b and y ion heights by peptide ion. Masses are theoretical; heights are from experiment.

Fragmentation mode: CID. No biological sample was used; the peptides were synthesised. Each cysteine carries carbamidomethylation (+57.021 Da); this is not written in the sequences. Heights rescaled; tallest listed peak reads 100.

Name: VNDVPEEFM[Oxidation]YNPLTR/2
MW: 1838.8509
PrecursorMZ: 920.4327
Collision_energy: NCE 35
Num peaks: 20
329.146 22 b3
428.214 18 b4
486.303 18 y4
600.346 12 y5
706.829 70 y11^2+
756.364 10 y12^2+
763.410 10 y6
783.352 4 b7
813.877 2 y13^2+
910.445 8 y7
1057.514 12 y8
1077.456 5 b9
1186.556 4 y9
1240.519 6 b10
1315.599 2 y10
1354.562 9 b11
1412.651 100 y11
1511.720 1 y12
1564.699 2 b13
1665.746 1 b14

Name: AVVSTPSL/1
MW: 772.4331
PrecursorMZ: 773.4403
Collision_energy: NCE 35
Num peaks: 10
219.134 2 y2
270.181 18 b3
316.187 100 y3
417.234 15 y4
458.261 67 b5
504.266 22 y5
555.314 7 b6
603.335 18 y6
642.346 22 b7
702.403 3 y7

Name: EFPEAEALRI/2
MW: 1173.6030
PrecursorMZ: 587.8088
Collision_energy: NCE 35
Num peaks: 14
277.118 4 b2
288.203 13 y2
401.287 6 y3
449.753 100 y8^2+
472.324 15 y4
522.261 21 b9^2+
523.287 2 y9^2+
574.251 2 b5
601.367 7 y5
672.404 6 y6
703.293 1 b6
801.446 2 y7
887.415 3 b8
898.499 20 y8

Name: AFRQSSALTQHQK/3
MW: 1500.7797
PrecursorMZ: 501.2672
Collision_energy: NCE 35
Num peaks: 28
147.113 2 y1
270.648 2 y4^2+
275.171 14 y2
321.172 27 y5^2+
339.172 6 b6^2+
375.214 17 b3
377.714 30 y6^2+
412.230 23 y3
413.233 20 y7^2+
431.233 10 b8^2+
456.749 5 y8^2+
481.756 19 b9^2+
540.289 25 y4
545.786 2 b10^2+
590.305 7 b5
614.315 26 b11^2+
641.337 100 y5
642.344 32 y11^2+
677.337 25 b6
678.344 32 b12^2+
715.879 4 y12^2+
748.374 75 b7
754.421 30 y6
825.458 12 y7
861.458 20 b8
912.490 1 y8
962.505 3 b9
1090.564 7 b10